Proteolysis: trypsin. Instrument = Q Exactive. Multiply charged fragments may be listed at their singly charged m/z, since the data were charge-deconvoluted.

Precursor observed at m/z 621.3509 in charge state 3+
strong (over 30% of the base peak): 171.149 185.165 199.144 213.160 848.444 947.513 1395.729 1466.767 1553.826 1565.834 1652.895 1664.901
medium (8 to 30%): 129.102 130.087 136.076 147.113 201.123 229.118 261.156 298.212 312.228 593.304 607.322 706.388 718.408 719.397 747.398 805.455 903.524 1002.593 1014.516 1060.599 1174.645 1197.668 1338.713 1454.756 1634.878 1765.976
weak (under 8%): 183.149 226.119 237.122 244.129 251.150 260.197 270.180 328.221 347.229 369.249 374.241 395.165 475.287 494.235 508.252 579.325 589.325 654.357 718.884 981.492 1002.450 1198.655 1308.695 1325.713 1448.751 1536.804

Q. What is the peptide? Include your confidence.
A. VVVVAGYGDVGKGSVQSLK (prob. 95%)

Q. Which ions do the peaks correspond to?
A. 147.113 y1; 260.197 y2; 347.229 y3; 475.287 y4; 718.408 y7; 903.524 y9; 1002.593 y10; 1174.645 y12; 199.144 b2; 298.212 b3; 129.102 y1-H2O; 130.087 y1-NH3; 171.149 a2; 226.119 internal GSV-H2O; 244.129 internal GSV; 270.180 internal VVA; 369.249 internal VVVA; 136.076 imm(Y)

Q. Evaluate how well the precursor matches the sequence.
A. Computed m/z 621.3509, giving 0.0 ppm error.

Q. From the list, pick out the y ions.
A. y1, y2, y3, y4, y7, y9, y10 and y12.